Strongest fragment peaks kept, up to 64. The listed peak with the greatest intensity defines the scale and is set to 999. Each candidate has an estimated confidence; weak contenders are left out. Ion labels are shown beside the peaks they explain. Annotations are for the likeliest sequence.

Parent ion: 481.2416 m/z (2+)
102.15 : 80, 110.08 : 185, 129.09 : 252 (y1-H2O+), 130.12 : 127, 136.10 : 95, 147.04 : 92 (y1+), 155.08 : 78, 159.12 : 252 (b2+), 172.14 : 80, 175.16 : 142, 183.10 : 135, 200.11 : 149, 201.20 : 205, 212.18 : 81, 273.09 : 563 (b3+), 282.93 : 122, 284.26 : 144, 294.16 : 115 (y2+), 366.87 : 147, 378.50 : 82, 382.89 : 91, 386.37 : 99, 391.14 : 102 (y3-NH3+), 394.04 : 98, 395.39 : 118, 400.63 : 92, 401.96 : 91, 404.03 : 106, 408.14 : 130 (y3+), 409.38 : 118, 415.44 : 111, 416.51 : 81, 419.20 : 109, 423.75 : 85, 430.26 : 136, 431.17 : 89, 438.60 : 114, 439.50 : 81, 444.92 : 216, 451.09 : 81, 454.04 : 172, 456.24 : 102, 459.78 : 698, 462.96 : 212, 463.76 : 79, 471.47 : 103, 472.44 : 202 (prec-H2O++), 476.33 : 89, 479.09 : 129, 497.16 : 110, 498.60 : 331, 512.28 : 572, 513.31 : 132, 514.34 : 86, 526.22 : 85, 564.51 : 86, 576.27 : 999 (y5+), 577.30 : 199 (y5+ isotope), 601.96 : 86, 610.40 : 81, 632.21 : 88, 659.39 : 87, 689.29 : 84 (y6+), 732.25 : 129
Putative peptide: TGNLPANM[+15.9949]K, 0.99
Theoretical neutral mass: 960.4699 Da; Precursor error: -1.3 ppm; Share of listed intensity explained: 29%

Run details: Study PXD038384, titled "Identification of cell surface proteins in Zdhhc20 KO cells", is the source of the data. The sample analysed here came from Mus musculus. Sample details: material: pancreatic cancer cells; genotype: wild type (parental); extract: cell surface biotinylation enrichment. Proteolytic enzyme: trypsin. Spectra from Orbitrap Fusion Lumos, fragmentation method HCD. Fragment tolerance: 0.5 m/z.